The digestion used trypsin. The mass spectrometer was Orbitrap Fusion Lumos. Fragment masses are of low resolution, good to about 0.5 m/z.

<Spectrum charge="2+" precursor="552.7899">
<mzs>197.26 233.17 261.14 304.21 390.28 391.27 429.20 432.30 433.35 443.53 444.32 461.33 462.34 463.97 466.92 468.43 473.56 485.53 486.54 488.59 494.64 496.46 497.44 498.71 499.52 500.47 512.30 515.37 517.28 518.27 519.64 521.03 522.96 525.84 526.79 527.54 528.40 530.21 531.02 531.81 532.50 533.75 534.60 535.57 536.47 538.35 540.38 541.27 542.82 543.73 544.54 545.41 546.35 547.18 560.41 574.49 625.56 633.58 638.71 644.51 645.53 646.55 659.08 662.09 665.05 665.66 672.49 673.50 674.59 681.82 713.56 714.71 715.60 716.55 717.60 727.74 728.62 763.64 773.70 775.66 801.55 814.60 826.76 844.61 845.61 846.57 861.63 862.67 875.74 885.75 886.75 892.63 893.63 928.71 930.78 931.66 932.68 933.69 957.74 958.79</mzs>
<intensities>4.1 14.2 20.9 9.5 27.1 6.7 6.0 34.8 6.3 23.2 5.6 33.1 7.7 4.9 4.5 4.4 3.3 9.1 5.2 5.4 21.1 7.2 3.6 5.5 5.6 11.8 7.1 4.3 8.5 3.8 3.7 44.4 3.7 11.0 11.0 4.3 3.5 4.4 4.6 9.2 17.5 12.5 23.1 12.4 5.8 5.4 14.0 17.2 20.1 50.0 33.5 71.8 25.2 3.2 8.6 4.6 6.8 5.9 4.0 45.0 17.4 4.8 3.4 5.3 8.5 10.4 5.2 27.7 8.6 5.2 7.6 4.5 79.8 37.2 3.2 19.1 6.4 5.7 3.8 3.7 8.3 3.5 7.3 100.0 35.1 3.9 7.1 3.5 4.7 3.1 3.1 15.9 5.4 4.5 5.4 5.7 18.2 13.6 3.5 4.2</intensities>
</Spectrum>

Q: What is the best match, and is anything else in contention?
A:
1. M[+15.9949]LEAVIQER	99%

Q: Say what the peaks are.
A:
| m/z | ion |
|---|---|
| 304.21 | y2 |
| 432.30 | y3 |
| 545.41 | y4 |
| 644.51 | y5 |
| 715.60 | y6 |
| 844.61 | y7 |
| 957.74 | y8 |
| 261.14 | b2 |
| 390.28 | b3 |
| 461.33 | b4 |
| 560.41 | b5 |
| 673.50 | b6 |
| 801.55 | b7 |
| 233.17 | a2 |
| 543.73 | precursor-H2O^2 |
| 391.27 | b3 13C |
| 462.34 | b4 13C |
| 546.35 | y4 13C |
| 645.53 | y5 13C |
| 674.59 | b6 13C |
| 716.55 | y6 13C |
| 845.61 | y7 13C |

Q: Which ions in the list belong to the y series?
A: y2, y3, y4, y5, y6, y7 and y8.

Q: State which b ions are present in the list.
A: b2, b3, b4, b5, b6 and b7.

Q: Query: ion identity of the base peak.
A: m/z 844.61 is labelled y7, which refers to the last 7 residues (EAVIQER), charge 1+.

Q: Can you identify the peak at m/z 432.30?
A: m/z 432.30 is due to y3, that is, the last 3 residues (QER), charge 1+.